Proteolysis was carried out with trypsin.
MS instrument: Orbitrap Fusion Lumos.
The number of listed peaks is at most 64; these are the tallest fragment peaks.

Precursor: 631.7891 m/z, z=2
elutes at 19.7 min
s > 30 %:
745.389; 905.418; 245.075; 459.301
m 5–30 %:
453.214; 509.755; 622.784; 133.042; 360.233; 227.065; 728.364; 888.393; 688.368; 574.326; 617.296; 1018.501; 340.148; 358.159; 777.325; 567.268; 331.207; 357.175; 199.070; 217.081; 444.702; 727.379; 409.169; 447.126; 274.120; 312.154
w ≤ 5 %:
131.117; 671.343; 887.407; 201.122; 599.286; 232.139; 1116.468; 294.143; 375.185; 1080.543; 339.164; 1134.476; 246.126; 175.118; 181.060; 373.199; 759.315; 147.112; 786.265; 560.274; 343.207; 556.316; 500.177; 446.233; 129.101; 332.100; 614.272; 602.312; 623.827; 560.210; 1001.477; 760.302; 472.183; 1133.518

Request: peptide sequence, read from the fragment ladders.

The 2+ precursor at m/z 631.7891 corresponds to a neutral mass of 1261.564 Da.

y fragments, read from the C-terminus, starting with one water and one proton (19.018):
y1 147.112: +128.094 = K
y3 360.233: +213.121 = possibly G + R, or N + V (order not shown)
y4 459.301: +99.068 = V
y5 574.326: +115.025 = D
y6 688.368: +114.042 = N
y7 745.389: +57.021 = G
y8 905.418: +160.029 = C(+57.02)
y9 1018.501: +113.083 = L/I
MH+ exceeds the last y ion by 244.07, corresponding to possibly D + E, or M(+15.99) + P (order not shown)

From a start of one proton (1.007), the b ions read from the N-terminal end:
b2 245.075: +244.068 = possibly D + E (order not shown)
b3 358.159: +113.084 = L/I
b ion 1116.468: +758.309 = an unread stretch
From the last b ion to the whole peptide (MH+, less water): 128.09 = K

The steps fix {244.068}LC(+57.02)GNDV{213.121}K, where a mass stands for residues that they leave open. L is written for L/I.

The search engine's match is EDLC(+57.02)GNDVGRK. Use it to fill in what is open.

244.068 Da is ED, whose residues add up to 244.070.
213.121 Da is GR, whose residues add up to 213.123.
Calculated mass 1261.572 Da; observed 1261.564 Da.

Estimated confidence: secure
Matched peaks: 147.11 -> y1, 360.23 -> y3, 459.30 -> y4, 574.33 -> y5, 688.37 -> y6, 745.39 -> y7, 373.20 -> y7^2, 905.42 -> y8, 453.21 -> y8^2, 1018.50 -> y9, 509.76 -> y9^2, 567.27 -> y10^2, 245.08 -> b2, 358.16 -> b3, 1116.47 -> b10, 129.10 -> y1-H2O, 343.21 -> y3-NH3, 556.32 -> y5-H2O, 671.34 -> y6-NH3, 727.38 -> y7-H2O, 728.36 -> y7-NH3, 887.41 -> y8-H2O, 888.39 -> y8-NH3, 444.70 -> y8-NH3^2, 1001.48 -> y9-NH3, 227.07 -> b2-H2O, 340.15 -> b3-H2O, 500.18 -> b4-H2O, 786.27 -> b7-H2O, 217.08 -> a2, 622.78 -> prec-H2O^2, 246.13 -> internal-LC(+57.02)-CO, 274.12 -> internal-LC(+57.02), 332.10 -> internal-C(+57.02)GN, 447.13 -> internal-C(+57.02)GND, 133.04 -> immonium C(cam)